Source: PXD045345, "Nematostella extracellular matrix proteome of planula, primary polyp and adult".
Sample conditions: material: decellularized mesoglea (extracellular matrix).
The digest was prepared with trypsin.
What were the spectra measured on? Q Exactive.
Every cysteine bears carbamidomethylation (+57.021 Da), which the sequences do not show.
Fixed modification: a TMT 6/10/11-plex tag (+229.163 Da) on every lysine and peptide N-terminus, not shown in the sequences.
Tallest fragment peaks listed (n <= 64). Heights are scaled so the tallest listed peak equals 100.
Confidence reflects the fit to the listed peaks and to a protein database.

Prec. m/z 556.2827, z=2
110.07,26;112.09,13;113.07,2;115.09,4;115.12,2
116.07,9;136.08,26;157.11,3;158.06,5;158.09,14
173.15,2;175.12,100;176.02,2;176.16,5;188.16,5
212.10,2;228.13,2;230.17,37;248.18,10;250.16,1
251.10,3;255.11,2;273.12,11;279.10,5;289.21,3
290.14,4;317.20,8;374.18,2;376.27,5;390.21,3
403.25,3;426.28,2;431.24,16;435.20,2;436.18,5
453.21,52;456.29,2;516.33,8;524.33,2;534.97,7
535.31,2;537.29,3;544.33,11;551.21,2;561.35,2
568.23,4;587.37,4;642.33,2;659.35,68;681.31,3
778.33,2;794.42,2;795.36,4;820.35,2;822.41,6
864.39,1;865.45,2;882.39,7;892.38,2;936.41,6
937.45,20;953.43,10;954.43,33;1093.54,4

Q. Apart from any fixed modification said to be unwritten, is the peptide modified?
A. No reportable modification.

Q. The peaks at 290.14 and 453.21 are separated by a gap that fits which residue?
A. Difference 163.07, in line with tyrosine (Y) (residue mass 163.06).

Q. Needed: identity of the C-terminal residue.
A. R, arginine.

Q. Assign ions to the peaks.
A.
mz,ion
175.12,y1
290.14,y2
453.21,y3
568.23,y4
681.31,y5
795.36,y6
317.20,b1
431.24,b2
544.33,b3
659.35,b4
822.41,b5
937.45,b6
157.11,y1-H2O
158.09,y1-NH3
273.12,y2-NH3
435.20,y3-H2O
436.18,y3-NH3
551.21,y4-NH3
778.33,y6-NH3
642.33,b4-NH3
289.21,a1
403.25,a2
516.33,a3
794.42,a5
228.13,internal NL
251.10,internal DY-CO
279.10,internal DY
112.09,Imm-R-NH3
136.08,Imm-Y
230.17,intact tag

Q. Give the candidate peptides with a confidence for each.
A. {"SNLDYDR": "secure, 99%"}

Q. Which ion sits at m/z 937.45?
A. The identity of the m/z 937.45 peak is b6: the first 6 residues (SNLDYD), charge 1+.

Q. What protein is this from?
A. RRP15-like protein (NEMVEDRAFT_v1g238530, A7RIH2), residues 102 to 108.

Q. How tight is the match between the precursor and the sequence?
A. Taking 556.2827 as the calculated m/z, the error equals 0.0 ppm.